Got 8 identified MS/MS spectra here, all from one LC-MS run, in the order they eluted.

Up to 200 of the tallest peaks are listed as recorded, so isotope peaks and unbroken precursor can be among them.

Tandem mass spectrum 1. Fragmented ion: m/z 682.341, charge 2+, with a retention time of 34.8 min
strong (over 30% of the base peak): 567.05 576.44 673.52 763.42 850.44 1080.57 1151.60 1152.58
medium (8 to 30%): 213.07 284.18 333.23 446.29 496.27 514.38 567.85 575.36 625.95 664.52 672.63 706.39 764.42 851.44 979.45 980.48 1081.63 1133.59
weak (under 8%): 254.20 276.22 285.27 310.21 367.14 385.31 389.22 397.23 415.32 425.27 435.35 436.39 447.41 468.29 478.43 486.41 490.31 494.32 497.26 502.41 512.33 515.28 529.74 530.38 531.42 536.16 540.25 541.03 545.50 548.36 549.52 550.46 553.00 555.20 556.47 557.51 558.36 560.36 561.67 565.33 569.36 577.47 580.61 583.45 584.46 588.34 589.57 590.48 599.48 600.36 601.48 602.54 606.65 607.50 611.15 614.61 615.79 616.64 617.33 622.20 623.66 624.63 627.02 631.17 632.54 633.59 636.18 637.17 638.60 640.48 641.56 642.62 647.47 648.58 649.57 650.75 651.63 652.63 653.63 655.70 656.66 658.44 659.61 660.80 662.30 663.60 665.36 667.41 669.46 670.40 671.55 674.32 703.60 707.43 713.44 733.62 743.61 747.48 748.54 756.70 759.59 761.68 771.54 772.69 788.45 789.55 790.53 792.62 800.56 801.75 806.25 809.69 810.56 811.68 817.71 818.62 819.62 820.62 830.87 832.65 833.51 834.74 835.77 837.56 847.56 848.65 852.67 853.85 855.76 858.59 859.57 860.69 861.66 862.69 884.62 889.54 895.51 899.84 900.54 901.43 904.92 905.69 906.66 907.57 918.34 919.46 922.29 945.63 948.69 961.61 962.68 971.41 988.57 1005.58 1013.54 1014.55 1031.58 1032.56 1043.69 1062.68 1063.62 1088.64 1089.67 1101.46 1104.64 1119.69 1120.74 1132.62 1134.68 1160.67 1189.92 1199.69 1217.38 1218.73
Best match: LVATESGMELGEK (confidence 99%)
Modifications: none | Matched intensity: 58% | Order not shown by the fragments: E12-K13
Fragment annotation:
333.23  y3+
446.29  y4+
575.36  y5+
706.39  y6+
763.42  y7+
850.44  y8+
979.45  y9+
1080.57  y10+
1151.60  y11+
576.44  y11++
625.95  y12++
213.07  b2+
284.18  b3+
385.31  b4+
514.38  b5+
601.48  b6+
658.44  b7+
789.55  b8+
1031.58  b10+
1088.64  b11+
558.36  y5-NH3+
833.51  y8-NH3+
1133.59  y11-H2O+
496.27  b5-H2O+
583.45  b6-H2O+
900.54  b9-H2O+
1013.54  b10-H2O+
1199.69  b12-H2O+
486.41  a5+
673.52  parent-H2O++
447.41  y4+ isotope
497.26  b5-H2O+ isotope
515.28  b5+ isotope
584.46  b6-H2O+ isotope
602.54  b6+ isotope
707.43  y6+ isotope
764.42  y7+ isotope
790.53  b8+ isotope
851.44  y8+ isotope
901.43  b9-H2O+ isotope
980.48  y9+ isotope
1014.55  b10-H2O+ isotope
1032.56  b10+ isotope
1081.63  y10+ isotope
1089.67  b11+ isotope
1134.68  y11-H2O+ isotope
1152.58  y11+ isotope

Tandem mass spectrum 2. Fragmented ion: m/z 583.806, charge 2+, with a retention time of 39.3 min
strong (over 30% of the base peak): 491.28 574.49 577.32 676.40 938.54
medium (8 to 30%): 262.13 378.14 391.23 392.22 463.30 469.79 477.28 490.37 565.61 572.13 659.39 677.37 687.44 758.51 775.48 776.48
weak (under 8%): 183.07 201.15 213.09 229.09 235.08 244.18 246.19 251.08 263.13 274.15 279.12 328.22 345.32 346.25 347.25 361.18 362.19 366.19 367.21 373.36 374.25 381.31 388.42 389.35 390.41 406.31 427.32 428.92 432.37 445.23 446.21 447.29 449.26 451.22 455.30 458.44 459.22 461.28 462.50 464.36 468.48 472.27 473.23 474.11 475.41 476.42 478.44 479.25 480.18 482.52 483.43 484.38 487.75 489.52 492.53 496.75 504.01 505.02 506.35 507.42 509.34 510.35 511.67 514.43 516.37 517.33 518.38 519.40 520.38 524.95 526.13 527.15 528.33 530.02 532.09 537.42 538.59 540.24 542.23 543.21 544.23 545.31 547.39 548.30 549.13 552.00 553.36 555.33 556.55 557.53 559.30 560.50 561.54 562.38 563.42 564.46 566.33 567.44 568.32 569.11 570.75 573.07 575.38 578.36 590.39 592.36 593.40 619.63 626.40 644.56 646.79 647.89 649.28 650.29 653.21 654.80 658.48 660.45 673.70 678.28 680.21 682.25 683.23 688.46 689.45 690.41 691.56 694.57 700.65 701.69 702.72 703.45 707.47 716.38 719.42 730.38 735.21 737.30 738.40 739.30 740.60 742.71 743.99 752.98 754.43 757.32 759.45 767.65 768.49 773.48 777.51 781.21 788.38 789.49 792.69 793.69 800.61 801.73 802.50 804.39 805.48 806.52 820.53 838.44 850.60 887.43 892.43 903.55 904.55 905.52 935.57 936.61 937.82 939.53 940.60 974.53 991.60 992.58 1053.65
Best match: IDYVVSVESR (confidence 99%)
Modifications: none | Matched intensity: 56% | Order not shown by the fragments: S9-R10
Fragment annotation:
262.13  y2+
391.23  y3+
490.37  y4+
577.32  y5+
676.40  y6+
775.48  y7+
938.54  y8+
469.79  y8++
1053.65  y9+
229.09  b2+
392.22  b3+
491.28  b4+
590.39  b5+
776.48  b7+
905.52  b8+
559.30  y5-H2O+
658.48  y6-H2O+
887.43  b8-H2O+
463.30  a4+
562.38  a5+
659.39  b6-H2O+ or y6-NH3+
758.51  b7-H2O+ or y7-NH3+
574.49  parent-H2O++
578.36  y5+ isotope
777.51  b7+ isotope
939.53  y8+ isotope

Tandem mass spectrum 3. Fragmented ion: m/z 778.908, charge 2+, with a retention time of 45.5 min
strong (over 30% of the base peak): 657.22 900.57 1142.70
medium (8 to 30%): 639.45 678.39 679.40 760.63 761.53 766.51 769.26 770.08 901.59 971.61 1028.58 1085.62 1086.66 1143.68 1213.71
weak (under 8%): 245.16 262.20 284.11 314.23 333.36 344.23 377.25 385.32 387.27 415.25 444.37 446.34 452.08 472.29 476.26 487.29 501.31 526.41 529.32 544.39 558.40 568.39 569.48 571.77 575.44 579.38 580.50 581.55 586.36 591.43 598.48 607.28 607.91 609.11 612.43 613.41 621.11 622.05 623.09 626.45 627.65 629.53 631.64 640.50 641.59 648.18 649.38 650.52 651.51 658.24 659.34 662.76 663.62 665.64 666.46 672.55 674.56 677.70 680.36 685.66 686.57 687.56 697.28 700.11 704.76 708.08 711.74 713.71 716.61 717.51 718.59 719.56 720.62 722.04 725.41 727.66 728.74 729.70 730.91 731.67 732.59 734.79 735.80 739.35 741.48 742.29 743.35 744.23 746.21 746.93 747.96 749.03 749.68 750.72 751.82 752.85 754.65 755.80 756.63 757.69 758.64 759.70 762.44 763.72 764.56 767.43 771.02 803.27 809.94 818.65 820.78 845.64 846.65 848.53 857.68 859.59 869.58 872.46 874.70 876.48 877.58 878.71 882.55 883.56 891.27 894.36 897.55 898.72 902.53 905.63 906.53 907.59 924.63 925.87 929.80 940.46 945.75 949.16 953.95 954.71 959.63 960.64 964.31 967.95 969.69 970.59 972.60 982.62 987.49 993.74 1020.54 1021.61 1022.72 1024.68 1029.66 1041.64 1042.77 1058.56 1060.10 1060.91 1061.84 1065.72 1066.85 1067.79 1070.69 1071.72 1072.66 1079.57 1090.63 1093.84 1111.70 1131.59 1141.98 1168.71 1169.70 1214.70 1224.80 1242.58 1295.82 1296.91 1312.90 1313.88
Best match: MLVAGGGAPEVELASR (confidence 99%)
Modifications: none | Matched intensity: 41% | Order not shown by the fragments: M1-L2, P9-E10, L13-R16
Fragment annotation:
446.34  y4+
575.44  y5+
674.56  y6+
900.57  y8+
971.61  y9+
1028.58  y10+
1085.62  y11+
1142.70  y12+
1213.71  y13+
657.22  y14++
344.23  b3+
415.25  b4+
472.29  b5+
529.32  b6+
586.36  b7+
982.62  b11+
1111.70  b12+
882.55  y8-H2O+
568.39  b7-H2O+
639.45  b8-H2O+
444.37  a5+
640.50  b8-H2O+ isotope
901.59  y8+ isotope
972.60  y9+ isotope
1029.66  y10+ isotope
1086.66  y11+ isotope
1143.68  y12+ isotope
1214.70  y13+ isotope

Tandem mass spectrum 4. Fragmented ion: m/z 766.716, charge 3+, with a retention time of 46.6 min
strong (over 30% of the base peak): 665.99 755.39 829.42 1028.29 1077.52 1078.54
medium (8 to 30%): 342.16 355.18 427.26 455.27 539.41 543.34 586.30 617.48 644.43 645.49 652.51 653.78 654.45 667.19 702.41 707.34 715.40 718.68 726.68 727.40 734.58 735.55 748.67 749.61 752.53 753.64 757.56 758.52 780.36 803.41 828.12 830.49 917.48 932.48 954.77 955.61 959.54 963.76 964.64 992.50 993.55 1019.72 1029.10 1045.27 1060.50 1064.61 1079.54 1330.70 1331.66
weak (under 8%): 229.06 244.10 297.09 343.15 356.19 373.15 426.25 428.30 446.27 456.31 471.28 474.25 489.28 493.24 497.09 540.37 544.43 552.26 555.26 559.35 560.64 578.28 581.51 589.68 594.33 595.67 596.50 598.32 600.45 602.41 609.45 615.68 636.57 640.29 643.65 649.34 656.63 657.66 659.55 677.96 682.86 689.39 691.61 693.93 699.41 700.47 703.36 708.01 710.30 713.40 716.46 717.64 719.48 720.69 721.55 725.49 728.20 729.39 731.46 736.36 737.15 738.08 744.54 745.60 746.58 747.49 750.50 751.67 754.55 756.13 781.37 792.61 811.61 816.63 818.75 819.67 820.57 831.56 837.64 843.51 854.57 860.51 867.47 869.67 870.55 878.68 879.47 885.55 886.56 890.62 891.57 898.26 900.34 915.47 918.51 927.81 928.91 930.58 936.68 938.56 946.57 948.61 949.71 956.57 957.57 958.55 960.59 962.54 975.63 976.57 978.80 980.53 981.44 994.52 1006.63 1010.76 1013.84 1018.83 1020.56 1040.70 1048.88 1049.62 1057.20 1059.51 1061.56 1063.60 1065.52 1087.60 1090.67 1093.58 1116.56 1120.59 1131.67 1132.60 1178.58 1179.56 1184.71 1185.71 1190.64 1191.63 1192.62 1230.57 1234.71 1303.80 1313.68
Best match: KPAQEIYSFNQYNATGLEPK (confidence 99%)
Modifications: none | Matched intensity: 18% | Order not shown by the fragments: K1-S8, G16-L17, P19-K20
Fragment annotation:
543.34  y5+
644.43  y6+
715.40  y7+
829.42  y8+
992.50  y9+
1120.59  y10+
1234.71  y11+
917.48  b8+
1064.61  b9+
1178.58  b10+
653.78  b11++
735.55  b12++
828.12  b14++
963.76  b17++
1028.29  b18++
355.18  y3-H2O+
544.43  y5+ isotope
716.46  y7+ isotope
918.51  b8+ isotope
993.55  y9+ isotope
1065.52  b9+ isotope
1179.56  b10+ isotope

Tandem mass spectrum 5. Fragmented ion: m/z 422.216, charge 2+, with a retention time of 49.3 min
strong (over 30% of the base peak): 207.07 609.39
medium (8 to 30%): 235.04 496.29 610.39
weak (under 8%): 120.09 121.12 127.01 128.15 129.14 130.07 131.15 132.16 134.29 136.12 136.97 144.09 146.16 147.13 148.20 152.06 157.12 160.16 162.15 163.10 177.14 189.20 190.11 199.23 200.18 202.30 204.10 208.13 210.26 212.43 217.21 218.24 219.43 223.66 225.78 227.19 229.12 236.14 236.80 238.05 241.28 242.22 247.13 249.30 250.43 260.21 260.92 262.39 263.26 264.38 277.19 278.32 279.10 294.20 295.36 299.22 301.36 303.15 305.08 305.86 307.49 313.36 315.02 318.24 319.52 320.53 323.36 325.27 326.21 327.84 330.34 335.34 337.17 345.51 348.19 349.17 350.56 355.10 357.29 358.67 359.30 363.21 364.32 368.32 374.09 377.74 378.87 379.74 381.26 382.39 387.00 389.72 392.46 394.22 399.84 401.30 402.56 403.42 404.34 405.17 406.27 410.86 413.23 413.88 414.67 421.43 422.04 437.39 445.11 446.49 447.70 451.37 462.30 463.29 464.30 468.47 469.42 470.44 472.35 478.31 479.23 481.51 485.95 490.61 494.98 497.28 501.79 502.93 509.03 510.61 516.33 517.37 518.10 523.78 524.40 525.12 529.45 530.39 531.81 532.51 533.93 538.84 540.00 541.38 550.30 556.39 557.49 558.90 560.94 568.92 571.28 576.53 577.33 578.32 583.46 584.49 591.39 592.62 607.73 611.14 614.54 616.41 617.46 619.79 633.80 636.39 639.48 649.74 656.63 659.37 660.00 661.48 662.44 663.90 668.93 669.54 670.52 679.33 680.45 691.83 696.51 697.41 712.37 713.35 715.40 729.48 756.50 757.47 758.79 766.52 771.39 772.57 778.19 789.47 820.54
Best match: SFIDSFK (confidence 99%)
Modifications: none | Matched intensity: 85% | Order not shown by the fragments: S1-F2, D4-K7
Fragment annotation:
496.29  y4+
609.39  y5+
235.04  b2+
348.19  b3+
207.07  a2+
413.23  parent-H2O++
497.28  y4+ isotope
610.39  y5+ isotope

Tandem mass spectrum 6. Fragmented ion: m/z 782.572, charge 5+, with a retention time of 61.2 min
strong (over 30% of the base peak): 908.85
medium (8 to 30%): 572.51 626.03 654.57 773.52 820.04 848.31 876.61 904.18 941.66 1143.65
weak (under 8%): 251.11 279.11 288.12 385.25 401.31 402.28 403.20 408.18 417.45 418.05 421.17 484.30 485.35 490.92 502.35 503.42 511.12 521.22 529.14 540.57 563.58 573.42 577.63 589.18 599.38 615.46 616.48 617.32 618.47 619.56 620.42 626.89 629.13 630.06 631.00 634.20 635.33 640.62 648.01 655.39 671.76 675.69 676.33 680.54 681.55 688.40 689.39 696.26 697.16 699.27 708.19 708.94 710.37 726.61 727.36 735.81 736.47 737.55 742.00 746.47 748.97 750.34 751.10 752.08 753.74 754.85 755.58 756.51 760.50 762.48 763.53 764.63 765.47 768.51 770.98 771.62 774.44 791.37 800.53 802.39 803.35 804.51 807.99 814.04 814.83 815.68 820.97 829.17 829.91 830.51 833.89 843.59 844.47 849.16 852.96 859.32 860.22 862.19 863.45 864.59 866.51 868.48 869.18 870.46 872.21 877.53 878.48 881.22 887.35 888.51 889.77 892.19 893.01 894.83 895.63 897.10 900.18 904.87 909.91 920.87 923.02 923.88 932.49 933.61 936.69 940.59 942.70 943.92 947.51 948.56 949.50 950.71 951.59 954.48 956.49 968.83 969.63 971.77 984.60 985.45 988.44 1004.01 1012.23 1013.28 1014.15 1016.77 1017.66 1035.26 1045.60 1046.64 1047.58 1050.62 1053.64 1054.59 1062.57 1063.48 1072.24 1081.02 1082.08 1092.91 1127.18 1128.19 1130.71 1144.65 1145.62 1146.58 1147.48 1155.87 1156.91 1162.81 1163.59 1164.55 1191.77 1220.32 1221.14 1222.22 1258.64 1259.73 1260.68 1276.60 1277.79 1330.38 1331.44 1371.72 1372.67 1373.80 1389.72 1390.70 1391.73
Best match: FMELLEEIHGSGRPGEGQGPMGEYGPPPSEDLPSRR (confidence 98%)
Modifications: none | Matched intensity: 14% | Order not shown by the fragments: F1-G10, S11-R13, P14-Q18, G19-M21, P26-R36
Fragment annotation:
626.03  y11++
654.57  y12++
800.53  y14++
904.18  y26+++
750.34  b13++
984.60  b18++
1127.18  b21++
1220.32  b23++
401.31  y3-NH3+
941.66  y8-H2O+
820.04  y15-H2O++
402.28  y3-NH3+ isotope
942.70  y8-H2O+ isotope

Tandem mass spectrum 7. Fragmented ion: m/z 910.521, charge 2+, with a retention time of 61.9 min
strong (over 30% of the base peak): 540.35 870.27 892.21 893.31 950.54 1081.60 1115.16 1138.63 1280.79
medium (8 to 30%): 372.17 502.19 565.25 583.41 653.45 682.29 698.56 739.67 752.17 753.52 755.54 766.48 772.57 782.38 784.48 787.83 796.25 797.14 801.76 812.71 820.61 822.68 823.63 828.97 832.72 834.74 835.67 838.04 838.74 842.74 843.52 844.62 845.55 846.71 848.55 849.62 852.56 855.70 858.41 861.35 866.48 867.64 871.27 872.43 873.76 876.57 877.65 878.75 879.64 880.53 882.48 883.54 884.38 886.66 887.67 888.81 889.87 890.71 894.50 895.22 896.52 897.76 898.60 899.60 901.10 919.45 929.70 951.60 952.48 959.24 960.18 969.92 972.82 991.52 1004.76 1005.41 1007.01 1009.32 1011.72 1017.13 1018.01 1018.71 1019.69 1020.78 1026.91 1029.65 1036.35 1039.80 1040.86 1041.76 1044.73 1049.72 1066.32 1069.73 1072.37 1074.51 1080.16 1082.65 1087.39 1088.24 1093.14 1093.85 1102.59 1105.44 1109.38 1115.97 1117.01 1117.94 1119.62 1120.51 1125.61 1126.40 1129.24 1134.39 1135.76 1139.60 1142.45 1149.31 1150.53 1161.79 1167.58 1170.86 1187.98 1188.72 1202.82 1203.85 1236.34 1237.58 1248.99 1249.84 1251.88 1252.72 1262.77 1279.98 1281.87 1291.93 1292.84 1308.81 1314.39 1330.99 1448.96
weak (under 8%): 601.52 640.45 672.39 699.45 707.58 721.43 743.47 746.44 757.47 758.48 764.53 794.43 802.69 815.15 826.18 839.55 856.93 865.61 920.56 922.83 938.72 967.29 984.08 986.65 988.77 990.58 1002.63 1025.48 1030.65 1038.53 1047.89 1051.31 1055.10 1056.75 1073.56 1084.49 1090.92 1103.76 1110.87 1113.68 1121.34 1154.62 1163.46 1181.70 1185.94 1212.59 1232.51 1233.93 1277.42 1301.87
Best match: LVSLVAVGMPAEIPAPQK (confidence 90%)
Modifications: none | Matched intensity: 19% | Order not shown by the fragments: L1-V5, P10-A11, P14-A15, P16-K18
Fragment annotation:
372.17  y3+
540.35  y5+
653.45  y6+
782.38  y7+
950.54  y9+
1081.60  y10+
1138.63  y11+
1237.58  y12+
1308.81  y13+
583.41  b6+
1038.53  b11+
1167.58  b12+
1280.79  b13+
764.53  y7-H2O+
721.43  b8-H2O+
852.56  b9-H2O+
1262.77  b13-H2O+
951.60  y9+ isotope
1082.65  y10+ isotope
1139.60  y11+ isotope
1281.87  b13+ isotope

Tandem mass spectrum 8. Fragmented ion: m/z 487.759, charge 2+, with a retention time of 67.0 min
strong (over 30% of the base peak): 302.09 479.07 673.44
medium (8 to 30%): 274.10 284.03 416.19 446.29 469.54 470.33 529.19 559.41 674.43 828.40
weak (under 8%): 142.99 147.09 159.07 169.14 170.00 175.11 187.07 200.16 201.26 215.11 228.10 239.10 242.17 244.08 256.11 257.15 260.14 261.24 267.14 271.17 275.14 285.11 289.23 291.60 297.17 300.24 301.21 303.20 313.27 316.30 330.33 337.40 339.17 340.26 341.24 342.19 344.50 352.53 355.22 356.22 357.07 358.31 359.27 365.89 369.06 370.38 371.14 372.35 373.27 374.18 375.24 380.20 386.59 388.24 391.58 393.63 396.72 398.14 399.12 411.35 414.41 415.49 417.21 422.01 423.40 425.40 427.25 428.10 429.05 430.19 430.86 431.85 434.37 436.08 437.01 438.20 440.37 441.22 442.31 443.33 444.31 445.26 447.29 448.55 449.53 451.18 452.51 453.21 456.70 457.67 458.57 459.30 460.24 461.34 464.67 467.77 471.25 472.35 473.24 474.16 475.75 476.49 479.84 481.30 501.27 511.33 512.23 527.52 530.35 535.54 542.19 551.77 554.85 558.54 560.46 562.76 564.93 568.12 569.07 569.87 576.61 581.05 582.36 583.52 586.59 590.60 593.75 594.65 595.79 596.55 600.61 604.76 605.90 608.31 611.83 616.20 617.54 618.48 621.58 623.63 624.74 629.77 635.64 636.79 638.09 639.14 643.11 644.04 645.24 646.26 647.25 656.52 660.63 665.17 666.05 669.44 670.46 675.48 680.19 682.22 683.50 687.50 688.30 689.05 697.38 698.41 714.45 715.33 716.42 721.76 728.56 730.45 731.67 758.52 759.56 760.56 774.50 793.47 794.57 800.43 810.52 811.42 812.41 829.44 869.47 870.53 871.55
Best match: DWNIWLK (confidence 99%)
Modifications: none | Matched intensity: 67% | Order not shown by the fragments: none
Fragment annotation:
147.09  y1+
260.14  y2+
446.29  y3+
559.41  y4+
673.44  y5+
430.19  y6++
302.09  b2+
416.19  b3+
529.19  b4+
715.33  b5+
828.40  b6+
284.03  b2-H2O+
398.14  b3-H2O+
810.52  b6-H2O+
811.42  b6-NH3+
274.10  a2+
501.27  a4+
479.07  parent-H2O++
417.21  b3+ isotope
447.29  y3+ isotope
530.35  b4+ isotope
560.46  y4+ isotope
674.43  y5+ isotope
716.42  b5+ isotope
812.41  b6-NH3+ isotope
829.44  b6+ isotope

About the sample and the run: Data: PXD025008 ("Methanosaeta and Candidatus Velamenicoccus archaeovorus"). Metaproteomics of a methanogenic limonene-degrading enrichment culture containing Methanosaeta and the Omnitrophica (OP3) epibiont Candidatus Velamenicoccus archaeovorus, to study its predatory metabolism. Two replicate cultures were split by differential centrifugation into three cell fractions (10kS cells, 100S aggregates, 100S cells), each separated by SDS-PAGE into 10 gel slices. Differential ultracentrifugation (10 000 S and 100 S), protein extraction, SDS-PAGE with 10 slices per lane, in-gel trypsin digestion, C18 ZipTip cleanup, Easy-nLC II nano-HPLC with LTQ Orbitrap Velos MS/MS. Conditions of this sample: run type: fraction series; organism: Methanosaeta and Candidatus Velamenicoccus archaeovorus (enrichment culture); material: cells; medium: methanogenic medium with limonene as carbon source; fraction: gel slice 10. The protein sample was treated with trypsin for digestion. Mass spectrometer LTQ Orbitrap Velos, fragmentation CID. Fragments were measured at unit resolution, so match them within 0.5 m/z.